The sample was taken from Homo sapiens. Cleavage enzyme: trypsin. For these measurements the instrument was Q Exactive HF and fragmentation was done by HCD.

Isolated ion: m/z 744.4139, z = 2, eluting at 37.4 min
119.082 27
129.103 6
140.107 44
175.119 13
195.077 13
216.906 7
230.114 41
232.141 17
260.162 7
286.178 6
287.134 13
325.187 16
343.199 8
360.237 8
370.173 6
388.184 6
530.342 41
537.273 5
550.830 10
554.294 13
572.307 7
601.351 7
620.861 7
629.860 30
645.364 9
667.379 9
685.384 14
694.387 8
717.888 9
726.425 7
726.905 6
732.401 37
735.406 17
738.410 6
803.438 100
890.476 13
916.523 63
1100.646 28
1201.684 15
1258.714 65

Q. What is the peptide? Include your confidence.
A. TQGTK[Propionyl]IASDGLKGR
Estimated confidence: good
Also possible: none found

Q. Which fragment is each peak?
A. 175.119 -> y1; 232.141 -> y2; 360.237 -> y3; 530.342 -> y5; 645.364 -> y6; 732.401 -> y7; 803.438 -> y8; 916.523 -> y9; 1100.646 -> y10; 550.830 -> y10^2; 1201.684 -> y11; 601.351 -> y11^2; 1258.714 -> y12; 629.860 -> y12^2; 230.114 -> b2; 287.134 -> b3; 388.184 -> b4; 572.307 -> b5; 685.384 -> b6; 620.861 -> y12-H2O^2; 370.173 -> b4-H2O; 554.294 -> b5-H2O; 667.379 -> b6-H2O; 738.410 -> b7-H2O; 735.406 -> p-H2O^2; 286.178 -> TK[Propionyl] internal; 325.187 -> GTK[Propionyl]-H2O internal; 343.199 -> GTK[Propionyl] internal

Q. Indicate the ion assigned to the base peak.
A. m/z 803.438 is y8: the last 8 residues (ASDGLKGR), charge 1+.

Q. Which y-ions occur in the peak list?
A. y1, y2, y3, y5, y6, y7, y8, y9, y10, y11 and y12.

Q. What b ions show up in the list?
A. b2, b3, b4, b5 and b6.

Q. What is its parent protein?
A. Small ribosomal subunit protein eS1 (RPS3A, P61247), residues 52 to 65.